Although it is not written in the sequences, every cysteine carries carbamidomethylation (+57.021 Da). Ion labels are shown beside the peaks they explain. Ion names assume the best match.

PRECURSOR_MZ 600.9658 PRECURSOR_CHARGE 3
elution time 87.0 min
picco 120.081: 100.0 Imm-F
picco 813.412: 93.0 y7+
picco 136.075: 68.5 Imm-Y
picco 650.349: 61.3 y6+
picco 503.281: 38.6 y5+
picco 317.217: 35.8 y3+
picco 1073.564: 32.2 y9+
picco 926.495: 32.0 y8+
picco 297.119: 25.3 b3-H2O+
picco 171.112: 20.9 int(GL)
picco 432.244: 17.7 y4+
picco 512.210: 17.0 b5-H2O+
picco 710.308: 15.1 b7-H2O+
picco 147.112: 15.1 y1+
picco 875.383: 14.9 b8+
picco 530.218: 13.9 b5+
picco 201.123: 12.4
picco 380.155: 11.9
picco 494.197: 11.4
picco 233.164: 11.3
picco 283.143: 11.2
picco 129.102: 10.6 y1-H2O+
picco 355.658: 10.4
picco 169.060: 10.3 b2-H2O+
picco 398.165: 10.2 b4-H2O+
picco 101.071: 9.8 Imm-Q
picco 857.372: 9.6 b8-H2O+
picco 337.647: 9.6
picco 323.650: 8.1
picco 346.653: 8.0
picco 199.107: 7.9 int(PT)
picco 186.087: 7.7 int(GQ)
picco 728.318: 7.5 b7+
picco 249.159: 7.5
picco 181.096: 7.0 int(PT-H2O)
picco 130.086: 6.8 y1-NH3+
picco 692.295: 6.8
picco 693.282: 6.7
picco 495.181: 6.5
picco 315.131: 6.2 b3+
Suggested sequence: EGQTNPTFIYFADGLK
Probability: 0.99
Alternatives: -
Chemical formula: C83H121N19O26
Calculated mass: 1799.8730 Da
Mass error: +1.4 ppm
Share of listed intensity explained: 85%
Bonds covered: 10 of 15
Protein's organism: Marchantia polymorpha
Order taken from the database: E1-Q3, T4-N5, P6-T7, G14-L15

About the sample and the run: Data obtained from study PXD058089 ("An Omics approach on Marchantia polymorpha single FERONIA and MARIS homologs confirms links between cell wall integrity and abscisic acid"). Derived from Marchantia polymorpha. Conditions of this sample: run type: fraction series; material: thallus with rhizoids; pooled conditions: Tak-1, Tak-2, Mpfer-1, Mpmri-1; extract: strong cation exchange fractionation; fraction: SCX fraction 6. Proteins were digested with trypsin. The mass spectrometer used was Q Exactive Plus, with HCD as the fragmentation method.